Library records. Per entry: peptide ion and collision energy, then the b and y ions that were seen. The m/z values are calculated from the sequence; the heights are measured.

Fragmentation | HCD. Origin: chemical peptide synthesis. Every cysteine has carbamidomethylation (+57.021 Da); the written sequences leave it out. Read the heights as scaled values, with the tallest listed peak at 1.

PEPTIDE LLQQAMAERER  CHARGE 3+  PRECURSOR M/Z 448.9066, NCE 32
175.12, 0.10 [y1];
227.18, 0.08 [b2];
230.63, 0.02 [y3(2+)];
304.16, 0.02 [y2];
330.67, 0.05 [y5(2+)];
396.20, 0.06 [y6(2+)];
431.71, 0.19 [y7(2+)];
460.26, 0.03 [y3];
495.74, 0.32 [y8(2+)];
559.77, 1.00 [y9(2+)];
616.31, 0.48 [y10(2+)];
660.34, 0.02 [y5];
791.38, 0.02 [y6];
862.42, 0.04 [y7]

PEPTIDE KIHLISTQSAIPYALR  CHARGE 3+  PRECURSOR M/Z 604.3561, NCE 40
175.12, 0.16 [y1];
288.20, 0.02 [y2];
310.18, 0.13 [y5(2+)];
359.24, 0.10 [y3];
379.25, 0.07 [b3];
397.25, 0.02 [b7(2+)];
461.28, 0.02 [b8(2+)];
492.33, 0.07 [b4];
504.80, 0.03 [b9(2+)];
522.30, 0.17 [y4];
605.41, 0.08 [b5];
619.36, 1.00 [y5];
692.45, 0.03 [b6];
732.44, 0.10 [y6];
793.49, 0.02 [b7];
803.48, 0.07 [y7];
890.51, 0.11 [y8];
921.55, 0.02 [b8];
1008.58, 0.01 [b9];
1018.57, 0.01 [y9];
1079.62, 0.03 [b10]

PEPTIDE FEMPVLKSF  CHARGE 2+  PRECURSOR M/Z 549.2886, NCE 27
166.09, 0.69 [y1];
253.12, 0.22 [y2];
277.12, 1.00 [b2];
345.71, 0.20 [y6(2+)];
381.21, 0.09 [y3];
411.23, 0.25 [y7(2+)];
494.30, 0.09 [y4];
690.42, 0.80 [y6];
821.46, 0.36 [y7];
932.49, 0.16 [b8];
950.50, 0.08 [y8]

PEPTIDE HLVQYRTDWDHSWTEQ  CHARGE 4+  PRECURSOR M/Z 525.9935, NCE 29
147.08, 1.00 [y1];
251.15, 0.24 [b2];
478.28, 0.04 [b4];
484.57, 0.15 [b11(3+)];
507.26, 0.15 [b8(2+)];
513.58, 0.25 [b12(3+)];
575.60, 0.15 [b13(3+)];
609.29, 0.23 [b14(3+)];
652.30, 0.33 [b15(3+)];
657.81, 0.22 [b10(2+)];
726.34, 0.14 [b11(2+)];
769.86, 0.19 [b12(2+)];
913.42, 0.03 [b14(2+)];
1314.62, 0.04 [b10]

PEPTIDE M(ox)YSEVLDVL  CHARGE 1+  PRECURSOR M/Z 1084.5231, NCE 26
231.17, 0.02 [y2];
311.11, 0.42 [b2];
398.14, 0.16 [b3];
459.28, 0.04 [y4];
527.18, 0.59 [b4];
558.35, 0.05 [y5];
626.25, 0.97 [b5];
739.33, 0.37 [b6];
774.42, 0.02 [y7];
854.36, 1.00 [b7];
953.43, 0.64 [b8]

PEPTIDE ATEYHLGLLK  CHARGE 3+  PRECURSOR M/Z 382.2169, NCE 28
147.11, 0.98 [y1];
173.09, 0.35 [b2];
187.14, 0.03 [y3(2+)];
260.20, 0.50 [y2];
272.20, 0.01 [y5(2+)];
302.13, 0.04 [b3];
340.73, 0.87 [y6(2+)];
373.28, 0.09 [y3];
422.26, 0.97 [y7(2+)];
430.30, 0.80 [y4];
486.78, 0.31 [y8(2+)];
499.77, 0.02 [b9(2+)];
537.30, 0.72 [y9(2+)];
543.39, 1.00 [y5];
602.26, 0.02 [b5];
680.45, 0.90 [y6];
772.36, 0.03 [b7];
843.51, 0.67 [y7];
885.45, 0.02 [b8];
972.55, 0.07 [y8]

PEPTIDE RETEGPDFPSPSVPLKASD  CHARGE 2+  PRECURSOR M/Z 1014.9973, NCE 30
221.08, 0.02 [y2];
286.15, 0.04 [b2];
387.20, 0.02 [b3];
420.21, 0.46 [y4];
515.24, 0.01 [b9(2+)];
516.24, 0.21 [b4];
533.29, 0.03 [y5];
558.75, 0.02 [b10(2+)];
573.26, 0.06 [b5];
607.28, 0.01 [b11(2+)];
630.35, 1.00 [y6];
650.79, 0.03 [b12(2+)];
700.33, 0.02 [b13(2+)];
729.41, 0.05 [y7];
748.85, 0.05 [b14(2+)];
785.34, 0.88 [b7];
869.44, 0.02 [b16(2+)];
904.96, 0.27 [b17(2+)];
913.50, 0.11 [y9];
932.41, 0.31 [b8];
948.48, 0.11 [b18(2+)];
1000.53, 0.03 [y10];
1029.46, 0.02 [b9];
1097.58, 0.08 [y11];
1116.50, 0.21 [b10];
1244.65, 0.13 [y12];
1300.58, 0.11 [b12];
1399.65, 0.68 [b13];
1513.75, 0.02 [y15];
1609.79, 0.08 [b15]

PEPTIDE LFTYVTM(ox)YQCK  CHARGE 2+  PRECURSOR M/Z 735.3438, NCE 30
147.11, 0.07 [y1];
261.16, 0.58 [b2];
307.14, 0.26 [y2];
362.21, 0.29 [b3];
423.68, 0.03 [y6(2+)];
435.20, 0.12 [y3];
473.21, 0.02 [y7(2+)];
525.27, 0.04 [b4];
554.74, 0.04 [y8(2+)];
598.27, 0.27 [y4];
605.27, 0.05 [y9(2+)];
624.34, 0.02 [b5];
745.30, 0.19 [y5];
846.35, 1.00 [y6];
945.42, 0.67 [y7];
1108.48, 0.42 [y8];
1209.53, 0.59 [y9];
1356.60, 0.03 [y10]

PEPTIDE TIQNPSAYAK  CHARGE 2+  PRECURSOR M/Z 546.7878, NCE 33
147.11, 0.11 [y1];
215.14, 0.28 [b2];
218.15, 0.12 [y2];
270.14, 0.02 [y5(2+)];
318.67, 0.17 [y6(2+)];
343.20, 0.09 [b3];
381.21, 0.22 [y3];
439.72, 0.01 [y8(2+)];
452.25, 0.16 [y4];
457.24, 0.02 [b4];
539.28, 0.12 [y5];
636.34, 1.00 [y6];
750.38, 0.38 [y7];
878.44, 0.39 [y8]

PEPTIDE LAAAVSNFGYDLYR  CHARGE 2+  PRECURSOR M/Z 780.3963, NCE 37
175.12, 0.30 [y1];
185.13, 0.95 [b2];
256.17, 1.00 [b3];
327.20, 0.30 [b4];
338.18, 0.11 [y2];
426.27, 0.02 [b5];
451.27, 0.64 [y3];
566.29, 0.13 [y4];
729.36, 0.09 [y5];
786.38, 0.46 [y6];
933.45, 0.29 [y7];
1047.49, 0.25 [y8];
1134.52, 0.97 [y9];
1233.59, 0.34 [y10];
1304.63, 0.15 [y11];
1375.66, 0.11 [y12];
1446.70, 0.03 [y13]

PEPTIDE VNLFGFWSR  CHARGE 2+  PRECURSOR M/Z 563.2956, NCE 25
175.12, 0.03 [y1];
214.12, 0.90 [b2];
262.15, 0.06 [y2];
327.20, 0.43 [b3];
400.20, 0.02 [y6(2+)];
448.23, 0.12 [y3];
456.74, 0.07 [y7(2+)];
474.27, 0.04 [b4];
513.76, 0.05 [y8(2+)];
531.29, 0.02 [b5];
595.30, 0.12 [y4];
652.32, 1.00 [y5];
678.36, 0.02 [b6];
799.39, 0.94 [y6];
864.44, 0.01 [b7];
912.47, 0.67 [y7];
1026.52, 0.12 [y8]

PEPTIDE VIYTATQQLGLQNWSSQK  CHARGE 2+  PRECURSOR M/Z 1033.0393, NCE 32
147.11, 0.08 [y1];
213.16, 0.44 [b2];
275.17, 0.07 [y2];
362.20, 0.23 [y3];
376.22, 0.13 [b3];
449.24, 0.47 [y4];
477.27, 0.13 [b4];
548.31, 0.10 [b5];
635.31, 0.28 [y5];
649.36, 0.07 [b6];
749.36, 0.42 [y6];
759.39, 0.06 [y13(2+)];
777.41, 0.06 [b7];
877.42, 0.29 [y7];
905.47, 0.10 [b8];
990.50, 0.20 [y8];
1018.56, 0.04 [b9];
1047.52, 1.00 [y9];
1160.61, 0.49 [y10];
1288.66, 0.21 [y11];
1416.72, 0.12 [y12];
1517.77, 0.26 [y13];
1588.81, 0.11 [y14];
1689.86, 0.08 [y15]

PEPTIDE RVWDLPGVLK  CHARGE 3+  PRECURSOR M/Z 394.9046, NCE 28
147.11, 0.09 [y1];
256.18, 0.04 [b2];
257.17, 0.23 [y5(2+)];
260.20, 0.10 [y2];
359.27, 0.02 [y3];
416.29, 0.15 [y4];
442.26, 0.03 [b3];
513.34, 0.42 [y5];
557.28, 1.00 [b4];
626.42, 0.02 [y6];
670.37, 0.14 [b5]